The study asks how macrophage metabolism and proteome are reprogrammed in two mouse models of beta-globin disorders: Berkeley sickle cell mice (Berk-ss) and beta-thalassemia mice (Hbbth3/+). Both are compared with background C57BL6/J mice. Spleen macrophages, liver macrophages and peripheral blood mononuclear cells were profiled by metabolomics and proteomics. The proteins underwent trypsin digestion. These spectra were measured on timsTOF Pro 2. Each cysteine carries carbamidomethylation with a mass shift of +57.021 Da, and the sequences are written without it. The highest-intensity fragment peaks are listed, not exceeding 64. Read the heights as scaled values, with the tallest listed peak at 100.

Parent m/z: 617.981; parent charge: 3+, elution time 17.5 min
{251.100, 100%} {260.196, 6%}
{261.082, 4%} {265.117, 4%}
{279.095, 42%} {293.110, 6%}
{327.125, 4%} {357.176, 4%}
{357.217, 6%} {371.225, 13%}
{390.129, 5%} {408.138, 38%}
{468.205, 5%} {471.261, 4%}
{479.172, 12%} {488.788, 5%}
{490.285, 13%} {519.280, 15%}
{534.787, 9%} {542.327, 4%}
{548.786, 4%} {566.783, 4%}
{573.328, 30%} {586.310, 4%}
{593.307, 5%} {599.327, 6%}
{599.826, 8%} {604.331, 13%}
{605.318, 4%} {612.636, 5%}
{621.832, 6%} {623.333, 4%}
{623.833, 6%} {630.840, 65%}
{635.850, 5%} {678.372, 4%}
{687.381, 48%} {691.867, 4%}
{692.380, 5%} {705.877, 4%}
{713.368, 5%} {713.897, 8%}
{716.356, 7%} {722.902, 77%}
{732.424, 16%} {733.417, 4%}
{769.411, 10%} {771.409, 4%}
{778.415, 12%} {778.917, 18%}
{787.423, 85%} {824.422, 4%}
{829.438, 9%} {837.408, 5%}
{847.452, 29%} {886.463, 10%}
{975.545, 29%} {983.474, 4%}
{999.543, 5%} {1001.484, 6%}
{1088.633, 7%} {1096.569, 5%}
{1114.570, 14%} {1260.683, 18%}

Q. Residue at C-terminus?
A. That is lysine (K).

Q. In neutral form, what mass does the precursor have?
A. 1850.921 Da. Working: subtract the proton mass 1.00728 from the m/z, then multiply by 3.

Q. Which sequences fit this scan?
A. DYEALN(deam)GLKDKNTELK - 0.99

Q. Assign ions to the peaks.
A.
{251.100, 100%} [a2+] {260.196, 6%} [y2+]
{261.082, 4%} [b2-H2O+] {265.117, 4%} [internal YE-CO]
{279.095, 42%} [b2+] {293.110, 6%} [internal YE]
{327.125, 4%} [?] {357.176, 4%} [internal ALN(deam)G]
{357.217, 6%} [?] {371.225, 13%} [y3-H2O+]
{390.129, 5%} [b3-H2O+] {408.138, 38%} [b3+]
{468.205, 5%} [?] {471.261, 4%} [?]
{479.172, 12%} [b4+] {488.788, 5%} [?]
{490.285, 13%} [y4+] {519.280, 15%} [?]
{534.787, 9%} [?] {542.327, 4%} [?]
{548.786, 4%} [?] {566.783, 4%} [?]
{573.328, 30%} [y10++] {586.310, 4%} [y5-H2O+]
{593.307, 5%} [?] {599.327, 6%} [?]
{599.826, 8%} [?] {604.331, 13%} [y5+]
{605.318, 4%} [?] {612.636, 5%} [?]
{621.832, 6%} [y11-H2O++] {623.333, 4%} [?]
{623.833, 6%} [?] {630.840, 65%} [y11++]
{635.850, 5%} [?] {678.372, 4%} [y12-H2O++]
{687.381, 48%} [y12++] {691.867, 4%} [?]
{692.380, 5%} [?] {705.877, 4%} [?]
{713.368, 5%} [?] {713.897, 8%} [y13-H2O++]
{716.356, 7%} [?] {722.902, 77%} [y13++]
{732.424, 16%} [y6+] {733.417, 4%} [?]
{769.411, 10%} [?] {771.409, 4%} [?]
{778.415, 12%} [y14-H2O++] {778.917, 18%} [y14-NH3++]
{787.423, 85%} [y14++] {824.422, 4%} [?]
{829.438, 9%} [y7-H2O+] {837.408, 5%} [?]
{847.452, 29%} [y7+] {886.463, 10%} [?]
{975.545, 29%} [y8+] {983.474, 4%} [?]
{999.543, 5%} [?] {1001.484, 6%} [?]
{1088.633, 7%} [y9+] {1096.569, 5%} [?]
{1114.570, 14%} [?] {1260.683, 18%} [y11+]